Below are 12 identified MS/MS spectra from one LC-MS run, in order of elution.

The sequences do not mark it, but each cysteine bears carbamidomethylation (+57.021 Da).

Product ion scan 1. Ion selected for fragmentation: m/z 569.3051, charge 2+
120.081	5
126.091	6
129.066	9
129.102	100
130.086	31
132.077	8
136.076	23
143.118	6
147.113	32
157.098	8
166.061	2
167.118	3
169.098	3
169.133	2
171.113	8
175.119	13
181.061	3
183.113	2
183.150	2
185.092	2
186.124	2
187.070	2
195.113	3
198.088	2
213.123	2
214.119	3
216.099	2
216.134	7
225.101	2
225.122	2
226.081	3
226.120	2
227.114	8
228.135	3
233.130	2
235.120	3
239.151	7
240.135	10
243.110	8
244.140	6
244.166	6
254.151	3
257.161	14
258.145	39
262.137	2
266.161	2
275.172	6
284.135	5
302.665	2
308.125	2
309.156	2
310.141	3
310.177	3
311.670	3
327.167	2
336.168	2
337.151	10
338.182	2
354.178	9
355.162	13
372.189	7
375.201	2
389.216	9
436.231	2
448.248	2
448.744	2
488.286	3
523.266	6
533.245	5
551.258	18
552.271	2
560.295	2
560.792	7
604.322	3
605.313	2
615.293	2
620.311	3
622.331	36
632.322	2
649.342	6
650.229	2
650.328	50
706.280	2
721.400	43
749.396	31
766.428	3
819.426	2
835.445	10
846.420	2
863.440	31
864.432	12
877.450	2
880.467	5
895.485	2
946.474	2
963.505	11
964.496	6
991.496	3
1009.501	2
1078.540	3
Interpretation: SRGYSVVNQK (prob. 0.99)
Mods: none
Chemical formula: C48H80N16O16
Backbone bonds with an ion: 6 of 9
From protein: CTP synthase (pyrG, Q73J84)
Protein's organism: Treponema denticola
Neutral mass: 1136.596 Da
Ion assignments: y1-H2O = 129.102, y1-NH3 = 130.086, immonium Y = 136.076, y1 = 147.113, b2-NH3 = 227.114, b2 = 244.140, y2-H2O = 257.161, y2-NH3 = 258.145, y2 = 275.172, b3-NH3 = 284.135, int(GYS) = 308.125, y3-NH3 = 372.189, b7++ = 375.201, y3 = 389.216, y4 = 488.286, a5 = 523.266, b5-H2O = 533.245, b5 = 551.258, precursor-H2O++ = 560.295, precursor-NH3++ = 560.792, a6 = 622.331, b6-H2O = 632.322, b6 = 650.328, a7 = 721.400, b7 = 749.396, a8 = 835.445, b8-NH3 = 846.420, b8 = 863.440, y8-NH3 = 877.450, a9 = 963.505, b9 = 991.496

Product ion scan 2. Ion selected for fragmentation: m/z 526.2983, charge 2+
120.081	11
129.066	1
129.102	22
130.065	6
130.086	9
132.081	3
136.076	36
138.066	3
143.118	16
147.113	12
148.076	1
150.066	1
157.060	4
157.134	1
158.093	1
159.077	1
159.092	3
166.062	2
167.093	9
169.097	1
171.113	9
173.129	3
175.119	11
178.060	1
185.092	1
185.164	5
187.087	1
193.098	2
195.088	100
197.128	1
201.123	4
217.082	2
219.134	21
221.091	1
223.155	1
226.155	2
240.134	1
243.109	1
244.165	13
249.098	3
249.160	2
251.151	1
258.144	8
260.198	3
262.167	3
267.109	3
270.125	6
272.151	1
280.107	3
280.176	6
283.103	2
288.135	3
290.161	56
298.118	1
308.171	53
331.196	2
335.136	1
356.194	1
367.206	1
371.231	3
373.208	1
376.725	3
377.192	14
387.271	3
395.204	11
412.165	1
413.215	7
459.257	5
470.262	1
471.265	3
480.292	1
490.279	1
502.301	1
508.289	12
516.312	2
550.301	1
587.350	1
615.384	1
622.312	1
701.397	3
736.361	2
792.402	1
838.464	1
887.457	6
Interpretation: GLEHLNQLK (prob. 0.90)
Mods: none
Chemical formula: C46H78N14O14
Backbone bonds with an ion: 6 of 8
From protein: Phosphoribosylamine--glycine ligase (purD, Q73N88)
Protein's organism: Treponema denticola
Neutral mass: 1050.582 Da
Ion assignments: y1-H2O = 129.102, y1-NH3 = 130.086, a2 = 143.118, y1 = 147.113, b2 = 171.113, y2 = 260.198, y3-NH3 = 371.231, y6++ = 376.725, y4 = 502.301, b5 = 550.301, y5 = 615.384, b7 = 792.402

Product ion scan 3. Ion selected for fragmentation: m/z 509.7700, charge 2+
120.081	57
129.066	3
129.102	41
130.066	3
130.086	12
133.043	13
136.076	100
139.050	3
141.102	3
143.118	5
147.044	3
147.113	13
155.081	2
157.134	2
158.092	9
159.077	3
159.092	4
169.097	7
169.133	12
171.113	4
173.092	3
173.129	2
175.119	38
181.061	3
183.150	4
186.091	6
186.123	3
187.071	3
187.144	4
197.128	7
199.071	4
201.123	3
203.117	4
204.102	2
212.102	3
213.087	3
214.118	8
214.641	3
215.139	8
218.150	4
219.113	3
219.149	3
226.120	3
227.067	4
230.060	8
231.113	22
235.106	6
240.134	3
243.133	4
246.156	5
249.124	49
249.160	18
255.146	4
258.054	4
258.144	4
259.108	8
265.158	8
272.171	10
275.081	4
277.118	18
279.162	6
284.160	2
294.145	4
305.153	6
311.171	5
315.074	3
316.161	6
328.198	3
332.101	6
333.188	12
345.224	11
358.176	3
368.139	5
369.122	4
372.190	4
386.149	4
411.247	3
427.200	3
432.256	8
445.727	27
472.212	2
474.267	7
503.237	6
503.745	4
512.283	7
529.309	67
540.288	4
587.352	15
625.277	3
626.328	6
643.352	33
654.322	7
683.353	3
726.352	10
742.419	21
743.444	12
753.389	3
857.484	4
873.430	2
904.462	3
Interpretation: EFVNPVSAR (prob. 0.99)
Mods: none
Chemical formula: C45H71N13O14
Backbone bonds with an ion: 7 of 8
From protein: Phosphoribulokinase/uridine kinase family protein (TDE_2289, Q73KC9)
Protein's organism: Treponema denticola
Neutral mass: 1017.525 Da
Ion assignments: immonium F = 120.081, y1-NH3 = 158.092, y1 = 175.119, int(VSA-H2O) = 240.134, y2 = 246.156, a2 = 249.124, int(VSA) = 258.144, b2-H2O = 259.108, y5++ = 265.158, b2 = 277.118, int(PVS) = 284.160, int(VNP) = 311.171, y3-NH3 = 316.161, y3 = 333.188, b3-H2O = 358.176, y4 = 432.256, y5-NH3 = 512.283, y5 = 529.309, y6-NH3 = 626.328, y6 = 643.352, y7 = 742.419

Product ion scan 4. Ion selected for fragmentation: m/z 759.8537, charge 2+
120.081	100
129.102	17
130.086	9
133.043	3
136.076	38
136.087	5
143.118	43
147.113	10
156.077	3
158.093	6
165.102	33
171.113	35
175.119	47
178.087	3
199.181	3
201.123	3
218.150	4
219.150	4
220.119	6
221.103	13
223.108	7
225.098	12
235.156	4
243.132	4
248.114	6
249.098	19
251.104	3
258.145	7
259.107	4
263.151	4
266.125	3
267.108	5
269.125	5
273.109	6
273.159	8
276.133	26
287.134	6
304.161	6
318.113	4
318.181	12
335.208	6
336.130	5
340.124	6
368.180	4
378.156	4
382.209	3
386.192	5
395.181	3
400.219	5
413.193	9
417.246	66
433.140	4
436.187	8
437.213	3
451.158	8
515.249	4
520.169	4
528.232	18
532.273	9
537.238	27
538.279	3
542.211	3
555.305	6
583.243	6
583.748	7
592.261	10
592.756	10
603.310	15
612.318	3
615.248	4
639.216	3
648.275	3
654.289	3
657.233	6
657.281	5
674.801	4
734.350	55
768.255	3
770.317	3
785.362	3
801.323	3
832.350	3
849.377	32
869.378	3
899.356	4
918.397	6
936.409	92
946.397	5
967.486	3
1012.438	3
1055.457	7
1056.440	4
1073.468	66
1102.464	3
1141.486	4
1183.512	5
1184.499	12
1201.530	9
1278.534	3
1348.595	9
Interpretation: AVFQHSDMADLER (prob. 0.99)
Mods: none
Chemical formula: C64H99N19O22S
Backbone bonds with an ion: 11 of 12
From protein: 8-amino-7-oxononanoate synthase (TDE_2194, Q73KM3)
Protein's organism: Treponema denticola
Neutral mass: 1517.693 Da
Ion assignments: immonium F = 120.081, a2 = 143.118, y1-NH3 = 158.093, b2 = 171.113, y1 = 175.119, int(HS) = 225.098, int(LE) = 243.132, int(QH) = 266.125, int(FQ) = 276.133, y2-NH3 = 287.134, y2 = 304.161, int(DMA) = 318.113, b3 = 318.181, int(HSD) = 340.124, y3-NH3 = 400.219, int(FQH) = 413.193, y3 = 417.246, int(DMAD) = 433.140, y4-NH3 = 515.249, y9-H2O++ = 528.232, y4 = 532.273, y9++ = 537.238, y10-H2O++ = 592.261, y10-NH3++ = 592.756, y5 = 603.310, y11++ = 674.801, y6 = 734.350, b7 = 785.362, y7-NH3 = 832.350, y7 = 849.377, y8-H2O = 918.397, y8 = 936.409, y9-H2O = 1055.457, y9-NH3 = 1056.440, y9 = 1073.468, b10 = 1102.464, y10-H2O = 1183.512, y10-NH3 = 1184.499, y10 = 1201.530, y11 = 1348.595

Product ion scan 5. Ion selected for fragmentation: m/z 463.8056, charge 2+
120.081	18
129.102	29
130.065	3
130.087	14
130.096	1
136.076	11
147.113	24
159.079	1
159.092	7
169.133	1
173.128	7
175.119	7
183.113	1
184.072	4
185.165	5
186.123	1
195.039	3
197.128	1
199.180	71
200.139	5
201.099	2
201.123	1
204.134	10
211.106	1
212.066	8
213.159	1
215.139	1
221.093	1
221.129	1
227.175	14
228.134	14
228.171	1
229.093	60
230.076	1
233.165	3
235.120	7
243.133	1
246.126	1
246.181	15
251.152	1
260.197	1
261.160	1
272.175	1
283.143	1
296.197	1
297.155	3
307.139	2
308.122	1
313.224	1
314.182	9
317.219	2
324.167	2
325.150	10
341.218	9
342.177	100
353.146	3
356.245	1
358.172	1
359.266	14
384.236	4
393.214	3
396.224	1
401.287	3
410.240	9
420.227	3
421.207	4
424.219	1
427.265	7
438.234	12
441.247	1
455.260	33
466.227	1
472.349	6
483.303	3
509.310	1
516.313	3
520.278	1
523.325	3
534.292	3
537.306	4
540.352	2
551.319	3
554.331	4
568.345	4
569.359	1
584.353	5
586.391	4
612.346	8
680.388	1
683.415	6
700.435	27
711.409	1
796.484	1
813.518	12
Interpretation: IINNLLVK (prob. 0.99)
Mods: none
Chemical formula: C43H79N11O11
Backbone bonds with an ion: 7 of 7
From protein: DNA topoisomerase 1 (topA, Q73NE5)
Protein's organism: Treponema denticola
Neutral mass: 925.597 Da
Ion assignments: y1-H2O = 129.102, y1-NH3 = 130.087, y1 = 147.113, a2 = 199.180, b2 = 227.175, y2-H2O = 228.171, y2 = 246.181, a3 = 313.224, b3 = 341.218, int(INN) = 342.177, y3 = 359.266, a4 = 427.265, b4-NH3 = 438.234, b4 = 455.260, y4 = 472.349, a5 = 540.352, b5-NH3 = 551.319, b5 = 568.345, y5 = 586.391, y6-NH3 = 683.415, y6 = 700.435, y7-NH3 = 796.484, y7 = 813.518

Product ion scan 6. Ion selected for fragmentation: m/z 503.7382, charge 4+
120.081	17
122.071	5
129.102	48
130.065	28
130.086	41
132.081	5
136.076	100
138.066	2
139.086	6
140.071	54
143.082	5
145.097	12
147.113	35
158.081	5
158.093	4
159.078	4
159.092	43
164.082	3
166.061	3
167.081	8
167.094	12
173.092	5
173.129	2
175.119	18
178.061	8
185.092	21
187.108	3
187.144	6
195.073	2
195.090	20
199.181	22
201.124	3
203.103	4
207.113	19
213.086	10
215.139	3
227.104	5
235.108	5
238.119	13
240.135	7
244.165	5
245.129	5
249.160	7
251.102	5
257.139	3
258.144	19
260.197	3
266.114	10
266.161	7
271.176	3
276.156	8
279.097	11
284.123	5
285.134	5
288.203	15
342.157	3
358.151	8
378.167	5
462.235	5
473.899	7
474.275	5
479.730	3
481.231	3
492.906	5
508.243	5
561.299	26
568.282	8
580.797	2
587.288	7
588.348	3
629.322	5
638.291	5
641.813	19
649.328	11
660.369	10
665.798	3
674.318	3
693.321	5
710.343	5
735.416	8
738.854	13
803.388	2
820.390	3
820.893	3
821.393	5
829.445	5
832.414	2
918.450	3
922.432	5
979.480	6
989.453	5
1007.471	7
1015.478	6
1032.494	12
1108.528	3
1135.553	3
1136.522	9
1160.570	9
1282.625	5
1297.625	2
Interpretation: ETAAYGHFGRPEFSWEK (prob. 0.99)
Mods: none
Chemical formula: C93H126N24O27
Backbone bonds with an ion: 9 of 16
From protein: S-adenosylmethionine synthase (metK, Q73JR4)
Protein's organism: Treponema denticola
Neutral mass: 2010.924 Da
Ion assignments: immonium F = 120.081, y1-H2O = 129.102, y1-NH3 = 130.086, immonium Y = 136.076, y1 = 147.113, immonium W = 159.092, a2 = 203.103, b2-H2O = 213.086, y2-H2O = 258.144, y2 = 276.156, b3-H2O = 284.123, int(GHF) = 342.157, int(YGH) = 358.151, y3 = 462.235, y11+++ = 473.899, y12+++ = 492.906, y9++ = 568.282, y10++ = 641.813, y11++ = 710.343, y12++ = 738.854, y13++ = 820.390, y13++ M+1 = 820.893, y13++ M+2 = 821.393, y7 = 922.432, y9 = 1135.553, y10 = 1282.625
Further peaks fit a co-eluting peptide: IIYDVIHKNEEVSGELR [z=4] - y1 = 175.119, y2 = 288.203, y5 = 561.299, y6 = 660.369, y8 = 918.450, y9 = 1032.494

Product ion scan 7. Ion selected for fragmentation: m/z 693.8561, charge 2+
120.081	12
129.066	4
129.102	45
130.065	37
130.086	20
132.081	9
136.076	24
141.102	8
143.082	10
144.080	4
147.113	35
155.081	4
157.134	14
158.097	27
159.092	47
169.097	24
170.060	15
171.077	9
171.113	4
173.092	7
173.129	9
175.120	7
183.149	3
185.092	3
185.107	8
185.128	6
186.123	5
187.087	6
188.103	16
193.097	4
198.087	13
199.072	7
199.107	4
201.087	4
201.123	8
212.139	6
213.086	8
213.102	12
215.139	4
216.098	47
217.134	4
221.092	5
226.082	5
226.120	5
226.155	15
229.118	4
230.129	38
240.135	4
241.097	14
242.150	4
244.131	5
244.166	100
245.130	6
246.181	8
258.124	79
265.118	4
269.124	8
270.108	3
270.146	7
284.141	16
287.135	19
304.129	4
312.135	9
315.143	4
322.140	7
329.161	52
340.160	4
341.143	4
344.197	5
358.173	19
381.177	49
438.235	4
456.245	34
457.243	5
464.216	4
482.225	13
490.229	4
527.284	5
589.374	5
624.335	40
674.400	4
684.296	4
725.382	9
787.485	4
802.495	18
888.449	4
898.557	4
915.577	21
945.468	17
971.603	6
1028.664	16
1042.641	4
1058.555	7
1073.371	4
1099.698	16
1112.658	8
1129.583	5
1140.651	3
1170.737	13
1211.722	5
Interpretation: WAAIGYTPAPDPK (prob. 0.99)
Mods: none
Chemical formula: C66H95N15O18
Backbone bonds with an ion: 10 of 12
From protein: Conserved domain protein (TDE_2566, Q73JZ9)
Protein's organism: Treponema denticola
Neutral mass: 1385.698 Da
Ion assignments: y1-H2O = 129.102, y1-NH3 = 130.086, immonium Y = 136.076, y1 = 147.113, immonium W = 159.092, y2-H2O = 226.155, a2 = 230.129, int(AIG) = 242.150, y2 = 244.166, b2 = 258.124, int(TPA) = 270.146, int(GYT-H2O) = 304.129, int(GYT) = 322.140, b3 = 329.161, int(PAPD) = 381.177, y4-H2O = 438.235, y4 = 456.245, y5 = 527.284, y6 = 624.335, y7 = 725.382, y8 = 888.449, y9 = 945.468, y10 = 1058.555, y11 = 1129.583
Further peaks fit a co-eluting peptide: NTAALIGRPFVVK [z=2] - b2 = 216.098, y2 = 246.181, b3 = 287.135, b4 = 358.173, y5 = 589.374, y7 = 802.495, y8 = 915.577, y9 = 1028.664, y10 = 1099.698, b11 = 1140.651, y11 = 1170.737

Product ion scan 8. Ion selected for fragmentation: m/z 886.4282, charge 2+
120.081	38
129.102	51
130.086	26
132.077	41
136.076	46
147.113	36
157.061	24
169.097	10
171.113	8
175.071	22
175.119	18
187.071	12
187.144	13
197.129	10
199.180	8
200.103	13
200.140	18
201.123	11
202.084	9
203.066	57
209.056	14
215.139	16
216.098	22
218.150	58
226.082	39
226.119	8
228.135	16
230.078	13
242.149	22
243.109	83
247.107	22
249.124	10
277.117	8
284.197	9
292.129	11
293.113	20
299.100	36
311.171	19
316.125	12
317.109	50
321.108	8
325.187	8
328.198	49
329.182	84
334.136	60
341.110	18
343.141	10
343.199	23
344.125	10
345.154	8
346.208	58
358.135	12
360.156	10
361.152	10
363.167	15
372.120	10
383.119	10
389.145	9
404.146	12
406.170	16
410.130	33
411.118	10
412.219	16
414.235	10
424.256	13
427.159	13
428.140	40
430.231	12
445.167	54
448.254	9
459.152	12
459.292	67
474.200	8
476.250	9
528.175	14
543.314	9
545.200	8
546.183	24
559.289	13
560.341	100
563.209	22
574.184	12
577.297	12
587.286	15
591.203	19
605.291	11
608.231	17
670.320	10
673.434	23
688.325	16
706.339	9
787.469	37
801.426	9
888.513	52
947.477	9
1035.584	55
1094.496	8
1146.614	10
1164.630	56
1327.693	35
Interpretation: SDNQYEFTNITLQAK (prob. 0.99)
Mods: none
Chemical formula: C77H118N20O28
Backbone bonds with an ion: 12 of 14
From protein: Uncharacterized protein (TDE_0501, Q73QE2)
Protein's organism: Treponema denticola
Neutral mass: 1770.842 Da
Ion assignments: immonium F = 120.081, y1-H2O = 129.102, y1-NH3 = 130.086, immonium Y = 136.076, y1 = 147.113, a2 = 175.071, int(IT-CO) = 187.144, int(IT-H2O) = 197.129, int(QA) = 200.103, y2-H2O = 200.140, y2-NH3 = 201.123, int(DN-CO) = 202.084, b2 = 203.066, int(IT) = 215.139, int(TN) = 216.098, y2 = 218.150, int(NI) = 228.135, int(DN) = 230.078, int(LQ) = 242.149, int(NQ) = 243.109, int(FT) = 249.124, int(EF) = 277.117, int(QY) = 292.129, int(YE) = 293.113, b3-H2O = 299.100, b3 = 317.109, int(TLQ-H2O) = 325.187, y3-H2O = 328.198, y3-NH3 = 329.182, int(TLQ) = 343.199, int(FTN-H2O) = 345.154, y3 = 346.208, int(DNQ) = 358.135, int(FTN) = 363.167, int(NQY) = 406.170, int(TLQA) = 414.235, b4-H2O = 427.159, b4-NH3 = 428.140, int(TNIT) = 430.231, b4 = 445.167, y4 = 459.292, int(FTNI) = 476.250, y5-NH3 = 543.314, y5 = 560.341, b5-NH3 = 591.203, b5 = 608.231, y7 = 787.469, y8 = 888.513, y9 = 1035.584, y10-H2O = 1146.614, y10 = 1164.630, y11 = 1327.693

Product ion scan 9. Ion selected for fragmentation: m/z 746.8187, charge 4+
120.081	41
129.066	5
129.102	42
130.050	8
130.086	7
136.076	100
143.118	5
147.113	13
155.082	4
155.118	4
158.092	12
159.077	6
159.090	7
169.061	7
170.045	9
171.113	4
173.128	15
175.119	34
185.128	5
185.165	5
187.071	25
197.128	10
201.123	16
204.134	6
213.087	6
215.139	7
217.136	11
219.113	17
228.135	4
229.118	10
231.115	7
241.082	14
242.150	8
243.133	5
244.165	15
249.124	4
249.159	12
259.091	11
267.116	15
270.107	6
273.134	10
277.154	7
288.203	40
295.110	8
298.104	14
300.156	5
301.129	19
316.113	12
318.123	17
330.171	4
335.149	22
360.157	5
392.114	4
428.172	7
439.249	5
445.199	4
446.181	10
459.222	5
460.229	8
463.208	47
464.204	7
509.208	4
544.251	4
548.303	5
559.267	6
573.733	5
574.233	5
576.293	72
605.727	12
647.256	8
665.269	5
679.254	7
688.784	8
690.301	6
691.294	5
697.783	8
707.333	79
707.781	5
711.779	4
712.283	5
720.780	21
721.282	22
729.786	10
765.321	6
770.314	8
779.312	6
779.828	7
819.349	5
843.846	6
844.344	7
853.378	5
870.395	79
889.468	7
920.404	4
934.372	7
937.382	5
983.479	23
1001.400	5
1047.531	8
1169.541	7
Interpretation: HYKDM[Oxidation]QDM[Oxidation]EFTVEEGELYMLQCR (prob. 0.99)
Mods: oxidation on M5 and oxidation on M8
Chemical formula: C126H190N32O44S4
Backbone bonds with an ion: 16 of 22
From protein: Pyruvate, phosphate dikinase (ppdK, Q73MK7)
Protein's organism: Treponema denticola
Neutral mass: 2983.246 Da
Ion assignments: immonium F = 120.081, immonium Y = 136.076, y1-NH3 = 158.092, int(EG-CO) = 159.077, int(EG-H2O) = 169.061, int(TV-CO) = 173.128, y1 = 175.119, int(EG) = 187.071, int(TV) = 201.123, int(EL-CO) = 215.139, int(VE) = 229.118, int(EE-H2O) = 241.082, int(LQ) = 242.150, int(EL) = 243.133, int(FT) = 249.124, int(LY-CO) = 249.159, int(EE) = 259.091, int(YM-CO) = 267.116, a2 = 273.134, int(LY) = 277.154, int(YM) = 295.110, int(EEG-H2O) = 298.104, int(GEL) = 300.156, b2 = 301.129, int(EEG) = 316.113, y2-NH3 = 318.123, y2 = 335.149, int(DM[Oxidation]E) = 392.114, y3-H2O = 445.199, y3-NH3 = 446.181, y3 = 463.208, b4 = 544.251, y4-NH3 = 559.267, y4 = 576.293, b9++ = 605.727, y5-NH3 = 690.301, y5 = 707.333, b11-H2O++ = 720.780, b11-H2O++ M+1 = 721.282, b11++ = 729.786, b12-H2O++ = 770.314, b12++ = 779.312, b6 = 819.349, b13++ = 843.846, b13++ M+1 = 844.344, y6 = 870.395, b7 = 934.372, b22+++ = 937.382, y7 = 983.479, b16++ = 1001.400, y9 = 1169.541

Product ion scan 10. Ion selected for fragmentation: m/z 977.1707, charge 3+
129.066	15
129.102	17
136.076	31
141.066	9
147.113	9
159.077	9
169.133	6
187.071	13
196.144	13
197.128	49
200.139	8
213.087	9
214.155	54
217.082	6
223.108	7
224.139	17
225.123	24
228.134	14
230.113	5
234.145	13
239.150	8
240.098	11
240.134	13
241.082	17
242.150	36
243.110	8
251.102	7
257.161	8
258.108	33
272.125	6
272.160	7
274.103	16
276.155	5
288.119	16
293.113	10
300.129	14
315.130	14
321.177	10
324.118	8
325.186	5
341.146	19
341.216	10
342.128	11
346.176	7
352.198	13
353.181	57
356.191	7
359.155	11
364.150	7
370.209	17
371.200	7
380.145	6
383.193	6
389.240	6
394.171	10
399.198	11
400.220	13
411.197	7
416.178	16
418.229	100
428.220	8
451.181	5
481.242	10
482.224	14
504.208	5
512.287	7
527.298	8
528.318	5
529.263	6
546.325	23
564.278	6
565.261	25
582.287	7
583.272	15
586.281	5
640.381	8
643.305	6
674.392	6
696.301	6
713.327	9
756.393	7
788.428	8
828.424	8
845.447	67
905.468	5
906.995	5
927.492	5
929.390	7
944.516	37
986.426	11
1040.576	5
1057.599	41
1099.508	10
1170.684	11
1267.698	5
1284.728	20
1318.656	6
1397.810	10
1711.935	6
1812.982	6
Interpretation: QLQETMSEGITGEQLNILVGNQKPSSK (prob. 0.99)
Mods: none
Chemical formula: C123H209N35O45S
Backbone bonds with an ion: 16 of 26
From protein: M18 family aminopeptidase (TDE_2589, Q73K28)
Protein's organism: Treponema denticola
Neutral mass: 2928.490 Da
Ion assignments: y1-H2O = 129.102, int(TG-H2O) = 141.066, y1 = 147.113, int(TG) = 159.077, int(EG) = 187.071, int(LN-CO) = 200.139, a2 = 214.155, int(SE) = 217.082, b2-H2O = 224.139, b2-NH3 = 225.123, int(LN) = 228.134, int(QE-CO) = 230.113, y2 = 234.145, int(QE-H2O) = 240.098, b2 = 242.150, int(NQ) = 243.110, int(QK) = 257.161, int(QE) = 258.108, int(PSS) = 272.125, int(GIT) = 272.160, int(SEG) = 274.103, int(TGE) = 288.119, int(GNQ) = 300.129, int(GEQ) = 315.130, y3 = 321.177, int(QET-H2O) = 341.146, int(LNI) = 341.216, b3-H2O = 352.198, b3-NH3 = 353.181, int(QLN) = 356.191, int(QET) = 359.155, b3 = 370.209, int(VGNQ) = 399.198, y4-H2O = 400.220, int(TGEQ) = 416.178, y4 = 418.229, b4-H2O = 481.242, b4-NH3 = 482.224, y5-H2O = 528.318, y5 = 546.325, b5-H2O = 582.287, b5-NH3 = 583.272, b6-H2O = 713.327, y7 = 788.428, y8-NH3 = 828.424, y8 = 845.447, y17++ = 906.995, y9-NH3 = 927.492, y9 = 944.516, b9-H2O = 986.426, y10-NH3 = 1040.576, y10 = 1057.599, b10-H2O = 1099.508, y11 = 1170.684, y12-NH3 = 1267.698, y12 = 1284.728, y13 = 1397.810, y16 = 1711.935, y17 = 1812.982

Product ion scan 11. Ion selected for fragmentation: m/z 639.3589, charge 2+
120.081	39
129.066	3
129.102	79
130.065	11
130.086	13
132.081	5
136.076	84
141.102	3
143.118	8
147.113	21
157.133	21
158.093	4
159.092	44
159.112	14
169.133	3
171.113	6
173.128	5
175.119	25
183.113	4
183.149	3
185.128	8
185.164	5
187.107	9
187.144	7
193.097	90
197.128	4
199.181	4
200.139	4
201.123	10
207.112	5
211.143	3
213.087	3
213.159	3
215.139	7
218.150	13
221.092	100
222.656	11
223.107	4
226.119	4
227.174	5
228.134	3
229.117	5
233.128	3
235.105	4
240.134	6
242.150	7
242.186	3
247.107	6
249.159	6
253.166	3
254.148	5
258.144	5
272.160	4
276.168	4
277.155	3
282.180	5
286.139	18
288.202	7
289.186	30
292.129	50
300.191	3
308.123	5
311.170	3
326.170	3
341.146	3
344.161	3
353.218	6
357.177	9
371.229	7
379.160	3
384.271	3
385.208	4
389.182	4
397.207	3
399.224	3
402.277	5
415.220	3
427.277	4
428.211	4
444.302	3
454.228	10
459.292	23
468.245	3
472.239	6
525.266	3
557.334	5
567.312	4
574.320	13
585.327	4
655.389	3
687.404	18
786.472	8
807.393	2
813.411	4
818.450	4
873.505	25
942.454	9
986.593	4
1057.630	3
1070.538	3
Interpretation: GYAISVLDGIAAK (prob. 0.99)
Mods: none
Chemical formula: C58H96N14O18
Backbone bonds with an ion: 10 of 12
From protein: Topoisomerase IV, A subunit, putative (TDE_2118, Q73KU9)
Protein's organism: Treponema denticola
Neutral mass: 1276.703 Da
Ion assignments: y1-H2O = 129.102, y1-NH3 = 130.086, immonium Y = 136.076, int(GI-CO) = 143.118, y1 = 147.113, int(AI-CO) = 157.133, int(SV-CO) = 159.112, int(GI) = 171.113, int(AI) = 185.128, int(VL-CO) = 185.164, int(SV) = 187.107, a2 = 193.097, y2-H2O = 200.139, y2-NH3 = 201.123, int(VL) = 213.159, y2 = 218.150, b2 = 221.092, int(LD) = 229.117, int(GIA) = 242.150, y3-NH3 = 272.160, int(ISV-H2O) = 282.180, int(LDG) = 286.139, y3 = 289.186, b3 = 292.129, int(ISV) = 300.191, int(DGIA) = 357.177, int(AISV) = 371.229, int(VLDG) = 385.208, int(LDGI) = 399.224, int(SVLD) = 415.220, y5 = 459.292, y6 = 574.320, y7 = 687.404, y8 = 786.472, y9 = 873.505, y10 = 986.593, y11 = 1057.630

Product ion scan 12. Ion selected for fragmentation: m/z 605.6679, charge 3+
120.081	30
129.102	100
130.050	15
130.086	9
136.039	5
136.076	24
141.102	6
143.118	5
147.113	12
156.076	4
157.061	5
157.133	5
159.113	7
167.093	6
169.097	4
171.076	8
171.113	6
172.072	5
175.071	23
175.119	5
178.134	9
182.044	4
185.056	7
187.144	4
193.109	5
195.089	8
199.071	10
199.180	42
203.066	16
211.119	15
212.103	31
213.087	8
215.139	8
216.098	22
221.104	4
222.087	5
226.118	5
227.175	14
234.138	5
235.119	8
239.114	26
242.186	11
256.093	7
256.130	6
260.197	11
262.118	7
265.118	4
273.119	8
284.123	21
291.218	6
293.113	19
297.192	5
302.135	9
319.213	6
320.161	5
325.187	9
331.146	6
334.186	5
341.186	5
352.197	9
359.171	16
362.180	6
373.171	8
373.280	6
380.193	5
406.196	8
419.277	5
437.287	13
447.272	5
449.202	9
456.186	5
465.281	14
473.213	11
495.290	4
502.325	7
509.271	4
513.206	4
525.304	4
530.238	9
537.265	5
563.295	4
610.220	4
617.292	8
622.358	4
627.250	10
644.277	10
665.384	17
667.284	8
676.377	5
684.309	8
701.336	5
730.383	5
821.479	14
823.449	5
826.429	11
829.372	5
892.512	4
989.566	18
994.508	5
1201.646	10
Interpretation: DSVALKPDPAGVYEILK (prob. 0.99)
Mods: none
Chemical formula: C83H135N19O26
Backbone bonds with an ion: 12 of 16
From protein: phosphoglycolate phosphatase (TDE_2716, Q73J60)
Protein's organism: Treponema denticola
Neutral mass: 1813.982 Da
Ion assignments: y1-H2O = 129.102, y1-NH3 = 130.086, immonium Y = 136.076, y1 = 147.113, a2 = 175.071, b2-H2O = 185.056, y3++ = 187.144, b2 = 203.066, int(PAG) = 226.118, y2-H2O = 242.186, y2 = 260.197, b3-H2O = 284.123, b3 = 302.135, int(GVY) = 320.161, int(PAGV) = 325.187, b4 = 373.171, y3 = 373.280, int(YEI) = 406.196, int(GVYE) = 449.202, y9++ = 495.290, y4 = 502.325, int(PDPAGV) = 537.265, int(PAGVYE) = 617.292, y5 = 665.384, y7 = 821.479, b8 = 826.429, y8 = 892.512, y9 = 989.566, y11 = 1201.646

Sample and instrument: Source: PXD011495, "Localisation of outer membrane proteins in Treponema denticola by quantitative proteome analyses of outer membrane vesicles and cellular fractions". Origin (species): Treponema denticola ATCC 35405. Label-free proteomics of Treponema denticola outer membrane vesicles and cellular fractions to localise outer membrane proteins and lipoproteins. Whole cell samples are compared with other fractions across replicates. The protease used was trypsin. Data were collected on Q Exactive.